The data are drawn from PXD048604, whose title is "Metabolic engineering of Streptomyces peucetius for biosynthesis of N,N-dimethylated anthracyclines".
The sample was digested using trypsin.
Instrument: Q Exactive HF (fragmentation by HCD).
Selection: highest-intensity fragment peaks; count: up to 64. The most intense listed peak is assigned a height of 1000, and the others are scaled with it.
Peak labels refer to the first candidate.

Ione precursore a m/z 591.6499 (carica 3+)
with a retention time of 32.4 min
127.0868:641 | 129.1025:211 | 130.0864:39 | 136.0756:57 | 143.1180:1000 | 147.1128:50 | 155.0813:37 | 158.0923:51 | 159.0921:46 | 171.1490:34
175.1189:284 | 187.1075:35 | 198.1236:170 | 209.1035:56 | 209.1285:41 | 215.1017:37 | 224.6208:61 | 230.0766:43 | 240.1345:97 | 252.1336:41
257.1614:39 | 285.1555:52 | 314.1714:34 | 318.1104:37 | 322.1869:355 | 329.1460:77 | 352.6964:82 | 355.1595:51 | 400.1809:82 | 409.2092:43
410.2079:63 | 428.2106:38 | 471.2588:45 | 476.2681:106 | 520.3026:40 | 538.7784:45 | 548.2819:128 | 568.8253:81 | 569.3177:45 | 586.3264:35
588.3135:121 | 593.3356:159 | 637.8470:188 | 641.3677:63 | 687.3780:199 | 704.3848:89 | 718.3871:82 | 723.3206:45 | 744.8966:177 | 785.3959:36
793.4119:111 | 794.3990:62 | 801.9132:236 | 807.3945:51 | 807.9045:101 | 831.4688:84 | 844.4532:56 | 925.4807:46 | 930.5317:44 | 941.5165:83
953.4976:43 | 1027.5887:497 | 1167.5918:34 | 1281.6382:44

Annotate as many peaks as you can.
175.1189: y1 +R | 322.1869: y2 +F | 548.2819: y4 +PE | 704.3848: y5 +R | 352.6964: y5++ | 410.2079: y6++ +D | 538.7784: y8++ +KE | 588.3135: y9++ +V | 637.8470: y10++ +V | 687.3780: y11++ +V | 744.8966: y12++ +D | 801.9132: y13++ +N | 285.1555: b2 +(+57.02)-LN | 400.1809: b3 +D | 158.0923: y1-NH3 | 793.4119: y13-NH3++ | 143.1180: a1 | 257.1614: a2 | 187.1075: DV-CO internal | 215.1017: DV internal | 230.0766: ND internal | 314.1714: DVV internal | 329.1460: NDV internal | 428.2106: NDVV internal

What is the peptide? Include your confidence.
(+57.02)-LNDVVVKEDRPEFR
Confidence in the match: 90%
Not ruled out: none

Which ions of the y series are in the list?
y1, y2, y4, y5, y6, y8, y9, y10, y11, y12 and y13.

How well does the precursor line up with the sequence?
Error +3.5 ppm vs. calculated m/z 591.6478.

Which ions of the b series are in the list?
b2 and b3.